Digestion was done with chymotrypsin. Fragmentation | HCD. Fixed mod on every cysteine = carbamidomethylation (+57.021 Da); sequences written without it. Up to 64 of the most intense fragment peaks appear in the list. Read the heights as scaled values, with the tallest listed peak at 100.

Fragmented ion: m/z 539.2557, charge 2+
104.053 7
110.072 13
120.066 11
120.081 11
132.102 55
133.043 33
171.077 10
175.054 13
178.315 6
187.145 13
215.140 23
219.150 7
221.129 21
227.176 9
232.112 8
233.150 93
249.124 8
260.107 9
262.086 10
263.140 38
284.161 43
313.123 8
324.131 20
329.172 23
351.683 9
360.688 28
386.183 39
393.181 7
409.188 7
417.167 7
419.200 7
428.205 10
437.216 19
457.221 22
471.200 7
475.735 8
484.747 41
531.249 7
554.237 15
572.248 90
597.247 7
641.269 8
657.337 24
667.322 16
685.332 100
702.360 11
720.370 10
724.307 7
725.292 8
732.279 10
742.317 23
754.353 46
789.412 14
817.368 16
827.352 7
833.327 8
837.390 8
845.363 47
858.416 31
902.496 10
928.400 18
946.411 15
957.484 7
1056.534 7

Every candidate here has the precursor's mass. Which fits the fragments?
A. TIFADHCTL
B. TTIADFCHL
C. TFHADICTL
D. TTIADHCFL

Option C. Match counts for b and y ions: 7 for A, 2 for B, 10 for C and 2 for D.

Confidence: very high, 99%
Interpreted peaks:
110.072 imm(H)
120.081 imm(F)
132.102 y1
133.043 imm(C(cam))
215.140 y2-H2O
221.129 a2
233.150 y2
249.124 b2
262.086 internal-CT
324.131 internal-HAD
386.183 b3
393.181 y3
437.216 internal-HADI
457.221 b4
471.200 internal-FHAD
554.237 b5-H2O
572.248 b5
657.337 a6
667.322 b6-H2O
685.332 b6
817.368 a7
827.352 b7-H2O
845.363 b7
928.400 b8-H2O
946.411 b8